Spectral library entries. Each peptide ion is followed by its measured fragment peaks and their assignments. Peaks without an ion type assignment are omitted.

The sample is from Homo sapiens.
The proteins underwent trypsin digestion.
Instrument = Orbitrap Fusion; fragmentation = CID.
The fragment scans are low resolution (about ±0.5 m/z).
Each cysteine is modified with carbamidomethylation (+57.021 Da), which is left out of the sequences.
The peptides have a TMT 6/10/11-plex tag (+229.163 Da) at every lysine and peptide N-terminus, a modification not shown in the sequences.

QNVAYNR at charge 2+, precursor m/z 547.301
175.15 -> 25 <y1>
272.21 -> 24 <y2-17>
358.14 -> 30 <b1>
435.15 -> 13 <y3-17>
472.26 -> 26 <b2>
506.19 -> 13 <y4-17>
523.35 -> 25 <y4>
538.16 -> 100 <prec-18^2+>
571.38 -> 40 <b3>
622.30 -> 14 <y5>
642.39 -> 99 <b4>
643.50 -> 36 <b4 M+1>
736.38 -> 57 <y6>
737.37 -> 24 <y6 M+1>
805.45 -> 49 <b5>
806.49 -> 32 <b5 M+1>
919.54 -> 53 <b6>
920.52 -> 38 <b6 M+1>
ID confidence: very strong, 99%

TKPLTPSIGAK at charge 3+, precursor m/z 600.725
376.35 -> 14 <y1>
401.46 -> 17 <y6^2+>
447.38 -> 9 <y2>
449.92 -> 26 <b4^2+>
500.43 -> 100 <b5^2+>
504.37 -> 55 <y3>
505.33 -> 10 <y3 M+1>
583.56 -> 14 <b7-18^2+>
592.35 -> 29 <b7^2+>
594.89 -> 30 <prec-18^3+>
617.46 -> 28 <y4>
648.99 -> 18 <b8^2+>
677.61 -> 12 <b9^2+>
688.59 -> 9 <b2>
704.45 -> 13 <y5>
735.60 -> 11 <y10^2+>
801.55 -> 57 <y6>
802.56 -> 20 <y6 M+1>
902.59 -> 11 <y7>
999.77 -> 14 <b5>
1000.69 -> 10 <b5 M+1>
1112.79 -> 8 <y9>
ID confidence: very strong, 99%